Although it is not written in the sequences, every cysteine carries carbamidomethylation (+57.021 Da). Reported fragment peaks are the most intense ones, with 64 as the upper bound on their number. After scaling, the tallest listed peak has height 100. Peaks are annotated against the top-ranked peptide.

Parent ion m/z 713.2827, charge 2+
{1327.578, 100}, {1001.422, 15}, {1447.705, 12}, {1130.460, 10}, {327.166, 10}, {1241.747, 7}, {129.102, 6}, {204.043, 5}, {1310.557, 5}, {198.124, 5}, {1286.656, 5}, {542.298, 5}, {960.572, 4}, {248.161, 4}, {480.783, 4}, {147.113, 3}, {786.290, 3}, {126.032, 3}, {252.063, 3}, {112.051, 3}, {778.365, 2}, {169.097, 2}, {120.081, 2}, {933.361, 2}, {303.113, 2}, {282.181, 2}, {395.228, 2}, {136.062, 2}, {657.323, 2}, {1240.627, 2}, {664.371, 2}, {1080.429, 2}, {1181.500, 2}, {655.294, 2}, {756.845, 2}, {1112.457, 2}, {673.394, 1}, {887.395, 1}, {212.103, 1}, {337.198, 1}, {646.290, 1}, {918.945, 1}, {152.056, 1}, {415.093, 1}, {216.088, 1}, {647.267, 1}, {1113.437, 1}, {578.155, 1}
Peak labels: 147.11 y1 +K, 248.16 y2 +T, 395.23 y3 +F, 542.30 y4 +F, 657.32 y5 +D, 1001.42 y8 +NDD, 1130.46 y9 +E, 129.10 y1-H2O, 1112.46 y9-H2O, 1113.44 y9-NH3, 198.12 b2-H3PO4, 327.17 b3-H3PO4, 786.29 b7-H3PO4, 933.36 b8-H3PO4, 1080.43 b9-H3PO4, 120.08 F immonium
Match: S(ph)KENDDDFFTK
ID confidence: confident, 99%
Runners-up: none close
Formula: C58H85N14O26P | Explained intensity: 29% | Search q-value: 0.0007 | Source protein: SAM domain-containing protein (A0A913Y168) | Protein positions: 255-265 | Neutral mass: 1424.551 Da | Order taken from the database: S1-K2, N4-D6

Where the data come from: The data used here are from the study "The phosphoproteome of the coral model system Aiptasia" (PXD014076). Source organism: Exaiptasia diaphana. Proteins were proteolysed with trypsin. Where isotope peaks gave a fragment's charge, it was converted to its singly charged m/z.